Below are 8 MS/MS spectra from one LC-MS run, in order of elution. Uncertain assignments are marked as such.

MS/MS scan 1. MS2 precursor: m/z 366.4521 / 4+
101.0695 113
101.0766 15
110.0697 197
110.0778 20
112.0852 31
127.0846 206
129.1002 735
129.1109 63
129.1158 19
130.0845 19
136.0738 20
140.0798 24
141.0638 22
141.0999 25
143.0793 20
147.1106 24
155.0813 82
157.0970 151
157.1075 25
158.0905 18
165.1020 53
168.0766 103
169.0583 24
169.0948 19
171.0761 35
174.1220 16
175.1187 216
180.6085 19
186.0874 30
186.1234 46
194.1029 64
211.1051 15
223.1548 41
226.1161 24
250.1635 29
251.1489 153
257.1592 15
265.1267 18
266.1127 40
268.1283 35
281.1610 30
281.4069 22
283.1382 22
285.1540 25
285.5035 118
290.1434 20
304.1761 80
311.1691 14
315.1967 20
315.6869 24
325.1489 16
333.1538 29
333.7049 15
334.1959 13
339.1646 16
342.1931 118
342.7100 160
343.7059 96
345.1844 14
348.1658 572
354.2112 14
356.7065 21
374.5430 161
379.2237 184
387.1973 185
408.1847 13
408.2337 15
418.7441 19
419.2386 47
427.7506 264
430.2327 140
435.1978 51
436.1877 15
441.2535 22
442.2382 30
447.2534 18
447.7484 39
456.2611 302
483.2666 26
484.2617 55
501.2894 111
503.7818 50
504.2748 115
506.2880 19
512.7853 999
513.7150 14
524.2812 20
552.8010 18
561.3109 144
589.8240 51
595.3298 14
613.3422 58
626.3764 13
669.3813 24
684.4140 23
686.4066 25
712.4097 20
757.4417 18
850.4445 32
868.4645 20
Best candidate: GVQGPP[Oxidation]GPAGKP[Oxidation]GRR 90%
Mods: oxidation on P6 and oxidation on P12
Formula: C61H103N23O19
Calculated monoisotopic mass: 1461.7801 Da
Precursor error: -0.5 ppm
Bond coverage: 12 of 14
Source protein: Collagen alpha-1(V) chain (COL5A1, P20908)
Residues: 595-609
Protein's organism: Homo sapiens
Observed mass: 1461.779 Da
Explained peaks: immonium Q (101.0695) | immonium R-NH3 (112.0852) | a2 (129.1002) | y3+++ (130.0845) | internal GP (155.0813) | b2 (157.0970) | y1-H2O (157.1075) | y1-NH3 (158.0905) | internal P[Oxidation]G (171.0761) | y1 (175.1187) | internal QG (186.0874) | internal GK (186.1234) | internal GPA (226.1161) | y4++ (251.1489) | a3 (257.1592) | b3-NH3 (268.1283) | internal QGP (283.1382) | b3 (285.1540) | y8+++ (285.5035) | y5++ (315.1967) | b4-NH3 (325.1489) | internal P[Oxidation]GPA (339.1646) | y10+++ (342.1931) | y6++ (343.7059) | internal PAGK (354.2112) | y11+++ (374.5430) | y7++ (379.2237) | y8-NH3++ (419.2386) | y8++ (427.7506) | b14+++ (430.2327) | y9-NH3++ (447.7484) | y9++ (456.2611) | y4-NH3 (484.2617) | y4 (501.2894) | y10-NH3++ (504.2748) | y10++ (512.7853) | internal P[Oxidation]GPAGK (524.2812) | y11-NH3++ (552.8010) | y11++ (561.3109) | y12++ (589.8240) | y6-NH3 (669.3813) | y6 (686.4066) | y7 (757.4417)

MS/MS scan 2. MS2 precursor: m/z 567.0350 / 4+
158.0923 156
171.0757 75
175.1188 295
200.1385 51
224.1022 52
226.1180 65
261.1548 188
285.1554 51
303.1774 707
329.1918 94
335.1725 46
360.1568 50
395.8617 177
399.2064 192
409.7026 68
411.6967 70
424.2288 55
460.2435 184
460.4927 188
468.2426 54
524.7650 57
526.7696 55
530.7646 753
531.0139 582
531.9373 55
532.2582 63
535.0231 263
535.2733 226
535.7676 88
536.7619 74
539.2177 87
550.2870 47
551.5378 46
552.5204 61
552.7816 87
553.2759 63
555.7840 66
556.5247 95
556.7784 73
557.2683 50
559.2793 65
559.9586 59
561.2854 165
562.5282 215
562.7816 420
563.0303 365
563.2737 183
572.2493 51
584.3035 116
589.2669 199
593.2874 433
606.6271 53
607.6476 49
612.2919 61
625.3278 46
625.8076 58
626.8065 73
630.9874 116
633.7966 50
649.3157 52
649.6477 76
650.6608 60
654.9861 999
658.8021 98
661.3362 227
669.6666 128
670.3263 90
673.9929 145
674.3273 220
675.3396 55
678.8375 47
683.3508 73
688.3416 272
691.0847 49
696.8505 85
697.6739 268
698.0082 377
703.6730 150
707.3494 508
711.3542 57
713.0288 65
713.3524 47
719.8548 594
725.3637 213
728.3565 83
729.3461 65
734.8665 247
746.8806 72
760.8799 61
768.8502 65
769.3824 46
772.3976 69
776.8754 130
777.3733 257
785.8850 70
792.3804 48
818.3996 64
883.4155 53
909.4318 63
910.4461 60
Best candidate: GAP[Oxidation]GERGRP[Oxidation]GLP[Oxidation]GAAGARGNDGAR 65%
Observed mass: 2264.111 Da
Explained peaks: y1-NH3 (158.0923) | internal P[Oxidation]G (171.0757) | y1 (175.1188) | b3-H2O (224.1022) | y3 (303.1774) | y13+++ (395.8617) | b8++ (399.2064) | y22++++ (535.0231) | y22++++ 13C (535.2733) | y12++ (536.7619) | y23++++ (552.7816) | y18+++ (561.2854) | p-H2O++++ (562.5282) | p-NH3++++ (562.7816) | p-NH3++++ 13C (563.0303) | y6 (589.2669) | y13++ (593.2874) | b13++ (625.8076) | b21+++ (654.9861) | b14++ (661.3362) | b22+++ (673.9929) | b22+++ 13C (674.3273) | y21+++ (675.3396) | b15-NH3++ (688.3416) | b15++ (696.8505) | b23+++ (697.6739) | b23+++ 13C (698.0082) | y22+++ (713.0288) | b16++ (725.3637) | y16++ (734.8665) | b17++ (760.8799) | b9 (910.4461)

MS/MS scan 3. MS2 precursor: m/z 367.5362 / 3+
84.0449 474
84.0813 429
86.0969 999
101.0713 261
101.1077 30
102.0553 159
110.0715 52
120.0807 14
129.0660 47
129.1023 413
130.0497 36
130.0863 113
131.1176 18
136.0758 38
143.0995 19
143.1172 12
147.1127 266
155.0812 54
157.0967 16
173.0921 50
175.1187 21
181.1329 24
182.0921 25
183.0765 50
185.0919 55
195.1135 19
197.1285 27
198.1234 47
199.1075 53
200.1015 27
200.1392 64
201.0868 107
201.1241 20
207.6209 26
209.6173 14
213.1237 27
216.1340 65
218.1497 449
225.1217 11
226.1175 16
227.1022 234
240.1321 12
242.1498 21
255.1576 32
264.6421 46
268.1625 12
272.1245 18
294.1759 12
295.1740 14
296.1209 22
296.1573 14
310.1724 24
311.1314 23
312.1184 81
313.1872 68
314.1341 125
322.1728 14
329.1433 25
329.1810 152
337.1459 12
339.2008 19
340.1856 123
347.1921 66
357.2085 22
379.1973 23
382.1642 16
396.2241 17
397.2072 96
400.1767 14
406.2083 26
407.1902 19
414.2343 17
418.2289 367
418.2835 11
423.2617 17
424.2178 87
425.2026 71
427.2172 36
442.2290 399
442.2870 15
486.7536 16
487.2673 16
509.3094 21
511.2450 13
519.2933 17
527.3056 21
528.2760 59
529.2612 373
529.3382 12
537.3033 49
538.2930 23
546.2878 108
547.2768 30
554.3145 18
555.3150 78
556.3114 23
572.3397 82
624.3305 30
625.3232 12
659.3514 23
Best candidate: KSPELQAEAK 99%
Mods: none
Formula: C47H81N13O17
Calculated monoisotopic mass: 1099.5873 Da
Precursor error: -0.5 ppm
Bond coverage: 9 of 9
Source protein: Apolipoprotein A-II (APOA2, P02652)
Residues: 53-62
Protein's organism: Homo sapiens
Observed mass: 1099.587 Da
Explained peaks: immonium E-H2O (84.0449) | immonium K-NH3 (84.0813) | immonium L/I (86.0969) | immonium Q (101.0713) | a1 (101.1077) | immonium E (102.0553) | y1-H2O (129.1023) | y1-NH3 (130.0863) | y1 (147.1127) | b3++ (157.0967) | internal AE-CO (173.0921) | internal AE-H2O (183.0765) | internal SP (185.0919) | b2-H2O (198.1234) | b2-NH3 (199.1075) | internal QA (200.1015) | y2-H2O (200.1392) | internal AE (201.0868) | y2-NH3 (201.1241) | y4++ (209.6173) | b2 (216.1340) | y2 (218.1497) | internal PE (227.1022) | internal LQ (242.1498) | y5-H2O++ (264.6421) | internal AEA (272.1245) | b3-H2O (295.1740) | b3-NH3 (296.1573) | b3 (313.1872) | internal SPE (314.1341) | internal QAE (329.1433) | y3-H2O (329.1810) | internal PEL (340.1856) | y3 (347.1921) | a4 (414.2343) | y4 (418.2289) | b4-H2O (424.2178) | b4-NH3 (425.2026) | internal SPEL (427.2172) | b4 (442.2290) | y9++ (486.7536) | y5-H2O (528.2760) | y5-NH3 (529.2612) | b5-H2O (537.3033) | y5 (546.2878) | b5 (555.3150)

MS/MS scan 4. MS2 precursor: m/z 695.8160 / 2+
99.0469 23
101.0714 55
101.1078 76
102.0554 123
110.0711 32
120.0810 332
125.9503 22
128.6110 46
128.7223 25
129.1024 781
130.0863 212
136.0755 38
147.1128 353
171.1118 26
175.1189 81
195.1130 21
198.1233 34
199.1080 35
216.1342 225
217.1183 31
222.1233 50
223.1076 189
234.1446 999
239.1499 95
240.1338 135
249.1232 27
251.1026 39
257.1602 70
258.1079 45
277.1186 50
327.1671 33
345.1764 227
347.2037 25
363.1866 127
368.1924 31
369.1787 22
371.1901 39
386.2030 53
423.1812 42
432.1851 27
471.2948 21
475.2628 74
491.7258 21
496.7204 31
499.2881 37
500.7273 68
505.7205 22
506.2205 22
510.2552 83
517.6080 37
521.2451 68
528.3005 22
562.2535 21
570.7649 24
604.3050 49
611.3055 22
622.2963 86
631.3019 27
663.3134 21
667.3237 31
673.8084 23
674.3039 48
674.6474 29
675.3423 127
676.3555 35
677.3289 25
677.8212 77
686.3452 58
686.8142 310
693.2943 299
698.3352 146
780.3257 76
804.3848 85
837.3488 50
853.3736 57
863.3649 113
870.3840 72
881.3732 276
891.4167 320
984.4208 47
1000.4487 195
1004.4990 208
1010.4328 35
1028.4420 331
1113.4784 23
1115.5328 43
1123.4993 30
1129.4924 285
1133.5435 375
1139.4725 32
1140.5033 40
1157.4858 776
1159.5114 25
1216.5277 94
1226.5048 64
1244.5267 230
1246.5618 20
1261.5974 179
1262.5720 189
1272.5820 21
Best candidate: SYNRGDSTFESK 99%
Mods: none
Formula: C58H87N17O23
Calculated monoisotopic mass: 1389.6161 Da
Precursor error: +1.0 ppm
Bond coverage: 8 of 11
Source protein: Fibrinogen alpha chain (FGA, P02671)
Residues: 588-599
Protein's organism: Homo sapiens
Observed mass: 1389.617 Da
Explained peaks: immonium K (101.1078) | immonium E (102.0554) | immonium F (120.0810) | y1-H2O (129.1024) | y1-NH3 (130.0863) | immonium Y (136.0755) | y1 (147.1128) | y2-H2O (216.1342) | y2-NH3 (217.1183) | a2 (223.1076) | y2 (234.1446) | internal TF (249.1232) | b2 (251.1026) | internal FE (277.1186) | y3-H2O (345.1764) | y3 (363.1866) | b8-H2O++ (432.1851) | b9-H2O++ (505.7205) | b9-H2O++ 13C (506.2205) | y4 (510.2552) | b4 (521.2451) | y10-NH3++ (562.2535) | y10++ (570.7649) | y5 (611.3055) | p-H2O++ (686.8142) | b6 (693.2943) | y6 (698.3352) | b7 (780.3257) | a8 (853.3736) | b8-H2O (863.3649) | y8 (870.3840) | b8 (881.3732) | a9 (1000.4487) | b9-H2O (1010.4328) | b9 (1028.4420) | y10-NH3 (1123.4993) | a10 (1129.4924) | b10-H2O (1139.4725) | b10 (1157.4858) | a11 (1216.5277) | b11-H2O (1226.5048) | b11 (1244.5267)

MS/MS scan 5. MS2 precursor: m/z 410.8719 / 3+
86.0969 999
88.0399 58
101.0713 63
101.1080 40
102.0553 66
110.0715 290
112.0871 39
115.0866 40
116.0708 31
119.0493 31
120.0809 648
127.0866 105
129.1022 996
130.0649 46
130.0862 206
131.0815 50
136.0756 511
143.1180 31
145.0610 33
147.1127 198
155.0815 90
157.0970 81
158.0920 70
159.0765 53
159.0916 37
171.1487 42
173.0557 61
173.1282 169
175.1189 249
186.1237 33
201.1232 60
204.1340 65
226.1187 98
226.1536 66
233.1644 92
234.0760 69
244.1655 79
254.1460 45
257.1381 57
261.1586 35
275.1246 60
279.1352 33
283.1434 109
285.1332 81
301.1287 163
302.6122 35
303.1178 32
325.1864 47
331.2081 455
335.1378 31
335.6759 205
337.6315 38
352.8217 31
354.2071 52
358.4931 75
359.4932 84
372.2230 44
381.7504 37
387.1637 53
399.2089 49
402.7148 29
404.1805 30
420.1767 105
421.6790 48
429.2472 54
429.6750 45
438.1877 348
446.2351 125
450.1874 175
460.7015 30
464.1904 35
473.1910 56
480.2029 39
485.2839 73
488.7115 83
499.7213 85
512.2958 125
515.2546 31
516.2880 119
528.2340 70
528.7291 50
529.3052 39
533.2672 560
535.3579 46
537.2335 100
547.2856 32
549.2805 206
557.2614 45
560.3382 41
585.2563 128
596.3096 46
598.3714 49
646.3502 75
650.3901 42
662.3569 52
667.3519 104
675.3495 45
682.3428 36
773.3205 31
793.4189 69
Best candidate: YHHFISDGVR 99%
Mods: none
Formula: C56H79N17O15
Calculated monoisotopic mass: 1229.5942 Da
Precursor error: -0.2 ppm
Bond coverage: 7 of 9
Source protein: Complement C3 (C3, P01024)
Residues: 917-926
Protein's organism: Homo sapiens
Observed mass: 1229.594 Da
Explained peaks: immonium L/I (86.0969) | immonium D (88.0399) | immonium H (110.0715) | immonium R-NH3 (112.0871) | immonium F (120.0809) | internal GV-CO (129.1022) | immonium Y (136.0756) | internal DG-CO (145.0610) | internal GV (157.0970) | y1-NH3 (158.0920) | internal DG (173.0557) | internal IS-CO (173.1282) | y1 (175.1189) | internal IS (201.1232) | internal FI-CO (233.1644) | internal HF-CO (257.1381) | internal FI (261.1586) | internal HH (275.1246) | internal HF (285.1332) | b2 (301.1287) | y3 (331.2081) | b3-H2O (420.1767) | b3 (438.1877) | y4 (446.2351) | y5-H2O (515.2546) | y5 (533.2672) | a4 (557.2614) | b4 (585.2563) | y6 (646.3502) | y7 (793.4189)

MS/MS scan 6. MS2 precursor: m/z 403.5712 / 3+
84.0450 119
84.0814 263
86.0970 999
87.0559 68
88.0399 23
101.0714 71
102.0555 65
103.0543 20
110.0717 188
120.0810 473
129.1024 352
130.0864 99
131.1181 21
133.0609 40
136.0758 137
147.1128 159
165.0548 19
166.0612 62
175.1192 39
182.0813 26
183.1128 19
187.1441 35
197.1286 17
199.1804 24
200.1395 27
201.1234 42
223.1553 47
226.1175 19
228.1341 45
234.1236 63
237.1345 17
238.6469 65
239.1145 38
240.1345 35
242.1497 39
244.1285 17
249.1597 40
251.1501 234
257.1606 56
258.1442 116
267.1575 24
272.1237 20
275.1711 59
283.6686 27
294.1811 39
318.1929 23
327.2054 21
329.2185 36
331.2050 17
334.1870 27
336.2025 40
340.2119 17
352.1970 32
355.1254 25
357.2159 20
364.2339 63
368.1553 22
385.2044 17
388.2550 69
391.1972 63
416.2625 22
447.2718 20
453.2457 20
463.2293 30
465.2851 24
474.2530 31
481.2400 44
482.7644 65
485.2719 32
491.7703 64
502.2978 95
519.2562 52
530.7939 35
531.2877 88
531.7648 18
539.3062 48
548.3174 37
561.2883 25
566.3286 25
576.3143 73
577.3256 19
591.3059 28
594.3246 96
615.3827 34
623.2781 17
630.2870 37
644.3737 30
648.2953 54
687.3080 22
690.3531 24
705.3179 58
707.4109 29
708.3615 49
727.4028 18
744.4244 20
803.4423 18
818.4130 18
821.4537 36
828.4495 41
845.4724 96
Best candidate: ILHTELNLQK 99%
Mods: none
Formula: C54H93N15O16
Calculated monoisotopic mass: 1207.6925 Da
Precursor error: -0.6 ppm
Bond coverage: 8 of 9
Source protein: Angiotensinogen (AGT, P01019)
Residues: 395-404
Protein's organism: Homo sapiens
Observed mass: 1207.692 Da
Explained peaks: immonium E-H2O (84.0450) | immonium K-NH3 (84.0814) | immonium L/I (86.0970) | immonium N (87.0559) | immonium Q (101.0714) | immonium E (102.0555) | immonium H (110.0717) | y1-H2O (129.1024) | y1-NH3 (130.0864) | y1 (147.1128) | a2 (199.1804) | internal LN-CO (200.1395) | internal LH-CO (223.1553) | internal LN (228.1341) | internal HT (239.1145) | internal LQ (242.1497) | internal LH (251.1501) | y2-H2O (257.1606) | y2-NH3 (258.1442) | y2 (275.1711) | internal LHT-H2O (334.1870) | internal LHT (352.1970) | b3 (364.2339) | internal HTE (368.1553) | y3 (388.2550) | b4-H2O (447.2718) | b4 (465.2851) | internal LHTE (481.2400) | y8-H2O++ (482.7644) | y4-NH3 (485.2719) | y8++ (491.7703) | y4 (502.2978) | y9-H2O++ (539.3062) | a5 (566.3286) | b5-H2O (576.3143) | b5 (594.3246) | y5 (615.3827) | b6 (707.4109) | y6-NH3 (727.4028) | y6 (744.4244) | b7-H2O (803.4423) | b7 (821.4537) | y7-NH3 (828.4495) | y7 (845.4724)

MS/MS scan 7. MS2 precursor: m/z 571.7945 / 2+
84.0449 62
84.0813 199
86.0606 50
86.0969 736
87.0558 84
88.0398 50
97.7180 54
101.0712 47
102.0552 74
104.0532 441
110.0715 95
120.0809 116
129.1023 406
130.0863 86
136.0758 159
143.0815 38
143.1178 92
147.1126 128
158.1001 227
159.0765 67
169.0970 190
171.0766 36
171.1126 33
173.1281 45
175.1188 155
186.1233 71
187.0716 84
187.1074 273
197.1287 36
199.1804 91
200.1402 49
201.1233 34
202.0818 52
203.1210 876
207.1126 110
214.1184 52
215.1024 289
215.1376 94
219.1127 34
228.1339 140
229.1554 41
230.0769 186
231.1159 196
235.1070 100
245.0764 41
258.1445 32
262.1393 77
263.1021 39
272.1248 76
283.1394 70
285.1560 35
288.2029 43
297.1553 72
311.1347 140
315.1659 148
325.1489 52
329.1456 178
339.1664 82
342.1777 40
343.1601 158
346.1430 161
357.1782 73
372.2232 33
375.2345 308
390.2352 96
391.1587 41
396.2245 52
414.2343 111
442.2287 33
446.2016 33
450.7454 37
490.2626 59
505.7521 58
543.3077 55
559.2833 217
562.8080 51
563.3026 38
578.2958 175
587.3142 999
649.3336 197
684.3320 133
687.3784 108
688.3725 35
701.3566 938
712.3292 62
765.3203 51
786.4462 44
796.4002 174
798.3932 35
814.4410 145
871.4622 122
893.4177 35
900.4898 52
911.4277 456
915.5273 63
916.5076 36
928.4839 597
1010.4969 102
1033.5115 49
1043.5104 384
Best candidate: VDGGINPDSLR 99%
Mods: none
Formula: C47H79N15O18
Calculated monoisotopic mass: 1141.5728 Da
Precursor error: +1.5 ppm
Bond coverage: 10 of 10
Source protein: Fatty acid synthase (FASN, P49327)
Residues: 91-101
Protein's organism: Homo sapiens
Observed mass: 1141.574 Da
Explained peaks: immonium L/I (86.0969) | immonium N (87.0558) | immonium D (88.0398) | y1 (175.1188) | a2 (187.1074) | b2 (215.1024) | internal GGI (228.1339) | internal DGG (230.0769) | b3 (272.1248) | y5-H2O++ (285.1560) | y2 (288.2029) | b4-H2O (311.1347) | b4 (329.1456) | y6-H2O++ (342.1777) | internal DGGI (343.1601) | y3 (375.2345) | a5 (414.2343) | b5 (442.2287) | y4 (490.2626) | y5 (587.3142) | y6-NH3 (684.3320) | y6 (701.3566) | y7 (814.4410) | y8 (871.4622) | y9 (928.4839) | y10 (1043.5104)

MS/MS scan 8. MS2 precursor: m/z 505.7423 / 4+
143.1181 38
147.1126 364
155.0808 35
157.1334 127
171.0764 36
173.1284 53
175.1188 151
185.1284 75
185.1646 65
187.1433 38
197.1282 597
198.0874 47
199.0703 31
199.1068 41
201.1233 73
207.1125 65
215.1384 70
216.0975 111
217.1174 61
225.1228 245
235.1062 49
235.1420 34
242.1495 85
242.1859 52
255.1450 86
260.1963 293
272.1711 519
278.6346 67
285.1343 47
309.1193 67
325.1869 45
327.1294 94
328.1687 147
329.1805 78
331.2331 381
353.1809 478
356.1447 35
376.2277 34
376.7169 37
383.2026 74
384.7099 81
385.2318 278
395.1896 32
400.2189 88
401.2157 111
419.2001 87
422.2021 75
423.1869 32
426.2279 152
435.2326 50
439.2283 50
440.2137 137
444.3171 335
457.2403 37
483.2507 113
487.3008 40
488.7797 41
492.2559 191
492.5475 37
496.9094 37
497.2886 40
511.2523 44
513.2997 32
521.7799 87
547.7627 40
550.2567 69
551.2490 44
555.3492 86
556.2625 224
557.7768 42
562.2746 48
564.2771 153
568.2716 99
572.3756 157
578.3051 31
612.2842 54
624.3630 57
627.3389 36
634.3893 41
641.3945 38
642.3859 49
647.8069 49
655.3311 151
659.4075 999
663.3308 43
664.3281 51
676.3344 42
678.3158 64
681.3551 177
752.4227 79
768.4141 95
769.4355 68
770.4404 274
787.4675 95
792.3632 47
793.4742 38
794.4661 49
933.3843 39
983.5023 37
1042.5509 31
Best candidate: RFDHVITNMNNNYEPR 99%
Mods: none
Formula: C86H130N28O27S
Calculated monoisotopic mass: 2018.9381 Da
Precursor error: +1.0 ppm
Bond coverage: 13 of 15
Source protein: Complement C1q subcomponent subunit B (C1QB, P02746)
Residues: 141-156
Protein's organism: Homo sapiens
Observed mass: 2018.940 Da
Explained peaks: y1 (175.1188) | y2-NH3 (255.1450) | y2 (272.1711) | b4++ (278.6346) | b5++ (328.1687) | internal ITN (329.1805) | y3-H2O (383.2026) | b6++ (384.7099) | y3 (401.2157) | b3 (419.2001) | b7-H2O++ (426.2279) | b7++ (435.2326) | b8-H2O++ (483.2507) | b8++ (492.2559) | b4 (556.2625) | b9++ (557.7768) | y4 (564.2771) | a5 (627.3389) | b5 (655.3311) | y5 (678.3158) | b6 (768.4141) | y6 (792.3632) | b8 (983.5023)

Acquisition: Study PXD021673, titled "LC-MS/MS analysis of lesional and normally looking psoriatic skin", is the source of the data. Material from Homo sapiens was analysed. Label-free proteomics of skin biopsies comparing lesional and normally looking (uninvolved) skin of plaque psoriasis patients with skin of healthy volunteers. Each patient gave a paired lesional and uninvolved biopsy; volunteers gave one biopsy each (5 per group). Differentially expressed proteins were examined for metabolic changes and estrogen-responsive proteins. The sample was digested using trypsin. Instrument = Q Exactive; fragmentation = HCD.